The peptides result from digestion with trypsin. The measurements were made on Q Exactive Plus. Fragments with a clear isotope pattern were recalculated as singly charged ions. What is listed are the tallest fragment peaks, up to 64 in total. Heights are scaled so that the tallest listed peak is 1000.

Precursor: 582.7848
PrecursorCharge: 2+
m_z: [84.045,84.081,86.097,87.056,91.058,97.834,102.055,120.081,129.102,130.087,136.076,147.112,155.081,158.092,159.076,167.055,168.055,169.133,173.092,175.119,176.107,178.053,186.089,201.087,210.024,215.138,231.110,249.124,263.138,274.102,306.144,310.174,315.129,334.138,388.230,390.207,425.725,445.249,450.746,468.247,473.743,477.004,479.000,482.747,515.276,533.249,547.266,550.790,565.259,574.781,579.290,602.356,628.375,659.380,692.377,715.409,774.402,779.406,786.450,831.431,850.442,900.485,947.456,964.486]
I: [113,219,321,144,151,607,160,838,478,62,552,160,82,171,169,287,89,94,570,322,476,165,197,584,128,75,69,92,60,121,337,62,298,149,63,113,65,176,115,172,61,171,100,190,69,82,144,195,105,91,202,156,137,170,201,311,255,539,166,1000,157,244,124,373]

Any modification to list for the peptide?
Yes, it has oxidation on M8.

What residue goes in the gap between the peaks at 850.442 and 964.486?
The step is 114.044; asparagine (N) has residue mass 114.043 and matches it.

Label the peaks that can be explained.
y1 +R at 175.12, y4 +EM[Oxidation]K at 579.29, y5 +L at 692.38, y6 +S at 779.41, y6^2+ at 390.21, y7 +A at 850.44, y7^2+ at 425.73, y8 +N at 964.49, y8^2+ at 482.75, y9^2+ +E at 547.27, b2 +AE at 201.09, b3 +N at 315.13, y1-NH3 at 158.09, y5-CH4SO at 628.38, y6-CH4SO at 715.41, y7-CH4SO at 786.45, y8-CH4SO at 900.49, y8-NH3 at 947.46, y8-CH4SO^2+ at 450.75, y8-H2O^2+ at 473.74, a2 at 173.09, p-CH4SO^2+ at 550.79, immonium E-H2O at 84.05, immonium K-NH3 at 84.08, immonium L/I at 86.10, immonium N at 87.06, immonium E at 102.06

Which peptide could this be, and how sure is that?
{"AENASLEM[Oxidation]KR": "99%"}